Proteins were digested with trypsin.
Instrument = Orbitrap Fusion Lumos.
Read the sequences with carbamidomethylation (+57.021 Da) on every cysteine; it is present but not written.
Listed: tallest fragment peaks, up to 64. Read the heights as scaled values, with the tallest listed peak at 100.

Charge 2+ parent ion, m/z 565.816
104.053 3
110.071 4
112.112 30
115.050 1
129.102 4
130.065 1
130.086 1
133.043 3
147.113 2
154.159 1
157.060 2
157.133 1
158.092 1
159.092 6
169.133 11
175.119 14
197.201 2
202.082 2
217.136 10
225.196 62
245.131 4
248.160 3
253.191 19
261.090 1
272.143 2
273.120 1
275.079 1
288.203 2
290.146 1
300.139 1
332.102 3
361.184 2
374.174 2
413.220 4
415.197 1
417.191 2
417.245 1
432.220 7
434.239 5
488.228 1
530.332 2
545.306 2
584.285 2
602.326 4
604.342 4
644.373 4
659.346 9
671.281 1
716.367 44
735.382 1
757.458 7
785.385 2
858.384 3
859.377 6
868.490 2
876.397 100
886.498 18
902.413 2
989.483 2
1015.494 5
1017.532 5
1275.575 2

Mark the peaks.
886.498 y7, 175.119 y1, 217.136 a2, 757.458 y6, 1017.532 y8, 644.373 y5, 245.131 b2, 104.053 immonium M, 288.203 y2, 868.490 y7-H2O, 374.174 b3, 530.332 y4, 158.092 y1-NH3, 417.245 y3

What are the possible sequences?
LMELNLEIR - 99%